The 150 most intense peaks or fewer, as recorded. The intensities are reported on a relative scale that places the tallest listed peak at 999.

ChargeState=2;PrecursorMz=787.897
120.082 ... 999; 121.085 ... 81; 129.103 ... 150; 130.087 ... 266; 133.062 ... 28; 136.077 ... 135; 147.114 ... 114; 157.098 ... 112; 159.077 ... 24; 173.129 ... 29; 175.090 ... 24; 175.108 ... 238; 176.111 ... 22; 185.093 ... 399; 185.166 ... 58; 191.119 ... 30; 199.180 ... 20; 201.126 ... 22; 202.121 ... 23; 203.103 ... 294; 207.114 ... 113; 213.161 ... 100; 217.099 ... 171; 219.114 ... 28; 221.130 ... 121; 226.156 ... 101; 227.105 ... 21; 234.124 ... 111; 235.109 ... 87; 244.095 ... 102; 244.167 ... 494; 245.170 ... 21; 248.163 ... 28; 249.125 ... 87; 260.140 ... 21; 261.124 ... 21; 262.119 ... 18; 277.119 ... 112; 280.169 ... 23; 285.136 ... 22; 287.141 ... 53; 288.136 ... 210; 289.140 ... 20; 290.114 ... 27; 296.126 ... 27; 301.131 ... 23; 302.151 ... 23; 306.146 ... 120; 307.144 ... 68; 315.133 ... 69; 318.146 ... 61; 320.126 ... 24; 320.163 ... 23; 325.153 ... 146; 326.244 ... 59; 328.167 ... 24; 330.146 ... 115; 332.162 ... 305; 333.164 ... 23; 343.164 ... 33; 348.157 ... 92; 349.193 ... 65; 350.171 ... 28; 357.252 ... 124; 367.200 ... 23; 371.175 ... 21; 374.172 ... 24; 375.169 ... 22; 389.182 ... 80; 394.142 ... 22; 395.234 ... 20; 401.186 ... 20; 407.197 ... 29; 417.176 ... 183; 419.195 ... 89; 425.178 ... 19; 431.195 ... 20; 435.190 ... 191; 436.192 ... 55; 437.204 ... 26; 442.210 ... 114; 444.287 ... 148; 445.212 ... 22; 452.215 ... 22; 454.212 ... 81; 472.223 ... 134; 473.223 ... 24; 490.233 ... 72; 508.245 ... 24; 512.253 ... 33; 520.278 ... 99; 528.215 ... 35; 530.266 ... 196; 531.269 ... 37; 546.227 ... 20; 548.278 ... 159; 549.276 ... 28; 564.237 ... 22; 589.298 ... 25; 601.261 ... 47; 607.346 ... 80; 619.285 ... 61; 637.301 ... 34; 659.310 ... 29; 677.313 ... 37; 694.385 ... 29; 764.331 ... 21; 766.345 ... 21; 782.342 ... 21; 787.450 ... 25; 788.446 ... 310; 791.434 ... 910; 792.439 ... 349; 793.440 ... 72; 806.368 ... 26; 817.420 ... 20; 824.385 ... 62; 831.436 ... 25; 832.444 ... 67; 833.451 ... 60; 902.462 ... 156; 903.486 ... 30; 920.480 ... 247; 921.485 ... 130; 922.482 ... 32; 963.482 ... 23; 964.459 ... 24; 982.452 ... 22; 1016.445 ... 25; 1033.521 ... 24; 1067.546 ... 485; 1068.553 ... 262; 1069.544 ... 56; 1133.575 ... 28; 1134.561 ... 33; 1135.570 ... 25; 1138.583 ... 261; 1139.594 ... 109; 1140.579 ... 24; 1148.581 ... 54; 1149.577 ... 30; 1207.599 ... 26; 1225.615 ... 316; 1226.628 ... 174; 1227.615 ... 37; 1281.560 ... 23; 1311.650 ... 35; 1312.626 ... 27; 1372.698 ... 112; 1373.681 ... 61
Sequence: TTFSAFEPSYSLPK
Reliability: 0.99
Elemental formula: C74H107N15O23
Calculated monoisotopic mass: 1573.7664 Da
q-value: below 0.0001
Observed mass: 1573.779 Da
Order not fixed by the main ion series: none
Peak assignments: F immonium at 120.082, F immonium 13C at 121.085, y1-H2O at 129.103, y1-NH3 at 130.087, Y immonium at 136.077, y1 at 147.114, int. SA at 159.077, int. SL-CO at 173.129, a2 at 175.108, a2 13C at 176.111, b2-H2O at 185.093, int. AF-CO at 191.119, int. SL at 201.126, b2 at 203.103, int. FS-CO at 207.114, int. FS-H2O at 217.099, int. AF at 219.114, int. TF-CO at 221.130, y2-H2O at 226.156, int. EP at 227.105, int. FS at 235.109, y2 at 244.167, y2 13C at 245.170, int. TF at 249.125, int. FE at 277.119, int. FSA-H2O at 288.136, int. FSA-H2O 13C at 289.140, int. FSA at 306.146, int. AFE-H2O at 330.146, b3-H2O at 332.162, b3-H2O 13C at 333.164, int. AFE at 348.157, b3 at 350.171, y3 at 357.252, int. FEP at 374.172, int. TFSA at 407.197, b4-H2O at 419.195, int. SAFE at 435.190, int. SAFE 13C at 436.192, b4 at 437.204, y4 at 444.287, int. AFEP at 445.212, b5-H2O at 490.233, b5 at 508.245, int. PSYSL at 548.278, int. PSYSL 13C at 549.276, y5 at 607.346, b6-H2O at 637.301, y6 at 694.385, b7-H2O at 766.345, y7 at 791.434, y7 13C at 792.439, y7 13C2 at 793.440, y8-H2O at 902.462, y8 at 920.480, y8 13C at 921.485, y8 13C2 at 922.482, y9 at 1067.546, y9 13C at 1068.553, y10 at 1138.583, y10 13C at 1139.594, y11-H2O at 1207.599, y11 at 1225.615, y11 13C at 1226.628, y12 at 1372.698

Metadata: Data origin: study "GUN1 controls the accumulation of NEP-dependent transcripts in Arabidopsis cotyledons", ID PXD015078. Sample source (organism): Arabidopsis thaliana. Sample conditions: strain: Col-0; genotype: wild type; material: seedlings (cotyledons); treatment: lincomycin; time: 6 days after sowing; extract: soluble protein fraction. Proteolytic enzyme: trypsin. For these measurements the instrument was Q Exactive.